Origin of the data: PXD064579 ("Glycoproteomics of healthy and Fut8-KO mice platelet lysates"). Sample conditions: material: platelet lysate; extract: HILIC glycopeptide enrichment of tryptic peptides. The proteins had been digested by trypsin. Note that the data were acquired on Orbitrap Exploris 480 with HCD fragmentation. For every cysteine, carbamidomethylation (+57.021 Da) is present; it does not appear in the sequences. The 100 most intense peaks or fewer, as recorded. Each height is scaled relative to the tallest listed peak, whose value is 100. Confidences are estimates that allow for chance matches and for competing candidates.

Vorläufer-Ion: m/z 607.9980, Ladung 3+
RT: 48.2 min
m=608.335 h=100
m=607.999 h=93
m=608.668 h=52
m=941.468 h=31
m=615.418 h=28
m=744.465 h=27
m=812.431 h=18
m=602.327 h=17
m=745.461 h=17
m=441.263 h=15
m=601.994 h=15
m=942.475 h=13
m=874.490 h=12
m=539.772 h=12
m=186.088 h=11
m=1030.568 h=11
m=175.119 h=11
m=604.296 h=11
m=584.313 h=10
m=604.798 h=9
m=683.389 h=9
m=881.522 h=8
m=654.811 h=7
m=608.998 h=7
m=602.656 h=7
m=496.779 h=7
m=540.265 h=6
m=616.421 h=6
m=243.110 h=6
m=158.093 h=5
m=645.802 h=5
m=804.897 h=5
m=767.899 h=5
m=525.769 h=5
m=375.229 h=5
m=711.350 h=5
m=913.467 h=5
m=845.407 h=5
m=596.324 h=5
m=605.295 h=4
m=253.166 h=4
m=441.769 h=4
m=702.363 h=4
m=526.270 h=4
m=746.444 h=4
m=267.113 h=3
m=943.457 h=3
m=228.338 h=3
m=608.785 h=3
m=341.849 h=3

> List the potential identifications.
LREQGVEEHETLLLR
Est. probability: 0.99
Other contenders: none in contention

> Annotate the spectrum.
y1-NH3 (158.093); y1 (175.119); internal QG (186.088); b2-NH3 (253.166); y7²⁺ (441.263); y7²⁺ isotope (441.769); y8-H2O²⁺ (496.779); b9²⁺ (539.772); b5 (584.313); precursor-H2O³⁺ (601.994); precursor-H2O³⁺ isotope (602.327); precursor-H2O³⁺ 2nd isotope (602.656); b10²⁺ (604.296); b10²⁺ isotope (604.798); b10²⁺ 2nd isotope (605.295); precursor³⁺ (607.999); precursor³⁺ isotope (608.335); precursor³⁺ 2nd isotope (608.668); precursor³⁺ 3rd isotope (608.998); y5 (615.418); y5 isotope (616.421); b11-H2O²⁺ (645.802); b11²⁺ (654.811); b6 (683.389); b12-H2O²⁺ (702.363); b12²⁺ (711.350); y6 (744.465); b13²⁺ (767.899); b7 (812.431); y7 (881.522); b8 (941.468); b8 isotope (942.475)

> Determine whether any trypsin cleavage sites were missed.
The chain stayed uncut after R2, which makes 1.

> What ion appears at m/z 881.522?
m/z 881.522 corresponds to y7, i.e. the last 7 residues (HETLLLR), charge 1+.

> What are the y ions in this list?
y1, y5, y6 and y7.

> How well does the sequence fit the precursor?
The calculated m/z is 607.9988, so the error is -1.3 ppm.